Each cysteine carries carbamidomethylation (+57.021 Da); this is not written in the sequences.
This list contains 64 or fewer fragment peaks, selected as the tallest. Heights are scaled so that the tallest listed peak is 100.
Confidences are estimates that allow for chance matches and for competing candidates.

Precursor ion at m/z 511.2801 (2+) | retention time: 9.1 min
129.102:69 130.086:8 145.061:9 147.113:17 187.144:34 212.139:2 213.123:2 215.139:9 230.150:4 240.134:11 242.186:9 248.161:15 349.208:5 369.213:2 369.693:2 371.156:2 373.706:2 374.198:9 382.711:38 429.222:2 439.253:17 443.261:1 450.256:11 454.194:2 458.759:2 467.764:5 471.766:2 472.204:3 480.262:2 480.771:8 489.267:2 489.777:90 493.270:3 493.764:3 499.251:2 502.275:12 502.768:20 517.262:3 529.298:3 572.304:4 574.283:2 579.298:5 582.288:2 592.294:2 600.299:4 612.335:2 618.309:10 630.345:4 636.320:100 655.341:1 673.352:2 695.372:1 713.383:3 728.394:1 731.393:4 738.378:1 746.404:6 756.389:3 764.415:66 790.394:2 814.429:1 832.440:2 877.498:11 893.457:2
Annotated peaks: [(636.320, "y6"), (129.102, "y1-H2O"), (764.415, "y7"), (382.711, "y7^2"), (502.768, "p-NH3^2"), (147.113, "y1"), (439.253, "y8^2"), (248.161, "y2"), (502.275, "p-H2O^2"), (240.134, "b2-H2O"), (450.256, "y4"), (877.498, "y8"), (618.309, "y6-H2O"), (145.061, "b1"), (374.198, "y7-NH3^2"), (242.186, "int. LK"), (130.086, "y1-NH3"), (746.404, "y7-H2O"), (349.208, "y3"), (579.298, "y5"), (230.150, "a2"), (572.304, "b5"), (756.389, "b7-H2O"), (369.213, "b3-NH3"), (429.222, "b8-H2O^2"), (373.706, "y7-H2O^2"), (673.352, "b6"), (655.341, "b6-H2O"), (443.261, "b4")]
Assignment: [Carbamyl]-TLKGETTTK
Assignment confidence: 90%
Modified residues: carbamylation on the N-terminus | Formula: C42H76N12O17 | Mass error: +0.5 ppm | Explained intensity: 69% | Bond coverage: 8 of 8 | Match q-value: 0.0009 | Measured neutral mass: 1020.546 Da | Order taken from the database: none

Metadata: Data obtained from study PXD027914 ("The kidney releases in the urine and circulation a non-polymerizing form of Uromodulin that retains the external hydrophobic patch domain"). Immunoprecipitation with anti-THP+EHP antibody; urea denaturation, TCEP reduction, chloroacetamide alkylation, PNGase F deglycosylation, trypsin/LysC or chymotrypsin digestion, C18 cleanup; Orbitrap Fusion Lumos (CID or EThcD) or Exploris 480 with FAIMS. The sample: organism: Homo sapiens; method: Orbitrap Fusion Lumos, trypsin digest, EThcD. Protease used: trypsin. Fragmentation technique: HCD.